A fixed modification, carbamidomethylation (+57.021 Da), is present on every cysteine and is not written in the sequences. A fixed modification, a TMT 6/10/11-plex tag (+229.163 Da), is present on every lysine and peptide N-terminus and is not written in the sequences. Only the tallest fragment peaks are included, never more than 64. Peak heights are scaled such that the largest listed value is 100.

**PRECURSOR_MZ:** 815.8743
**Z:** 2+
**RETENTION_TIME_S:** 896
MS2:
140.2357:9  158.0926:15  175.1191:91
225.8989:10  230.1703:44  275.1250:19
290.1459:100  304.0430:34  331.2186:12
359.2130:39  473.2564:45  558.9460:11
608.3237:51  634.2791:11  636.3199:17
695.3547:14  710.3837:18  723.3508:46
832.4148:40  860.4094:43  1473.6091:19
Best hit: ENYSHHTQDDR
Assignment confidence: 99%
Not ruled out: none
PTMs: only the fixed ones | Monoisotopic mass: 1629.7335 Da | Mass error: +0.4 ppm | Intensity explained: 85% | Bonds covered: 8 of 10 | Source protein: TAF15 RNA polymerase II, TATA box binding protein (TBP)-associated factor (Taf15, Q8BQ46) | Organism: Mus musculus | Neutral mass: 1629.734 Da | Stretches of unproven order: T7-D9
Peaks accounted for: 158.0926 is y1-NH3, 175.1191 is y1, 230.1703 is cleaved tag, 275.1250 is int. HH, 290.1459 is y2, 331.2186 is a1, 359.2130 is b1, 473.2564 is b2, 608.3237 is a3, 634.2791 is y5, 636.3199 is b3, 695.3547 is a4, 723.3508 is b4, 832.4148 is a5, 860.4094 is b5

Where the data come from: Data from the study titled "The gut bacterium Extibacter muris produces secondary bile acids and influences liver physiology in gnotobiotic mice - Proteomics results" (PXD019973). organism=Mus musculus. Liver lysed in urea/CHAPS buffer, desalted, TMT-10-plex labelled; nano-UPLC (C18, 150 min gradient) on Q Exactive HF; search against mouse UniProt in ProteomeDiscoverer 2.2. The sample: material: liver. enzyme=trypsin. The spectra were recorded on Q Exactive HF.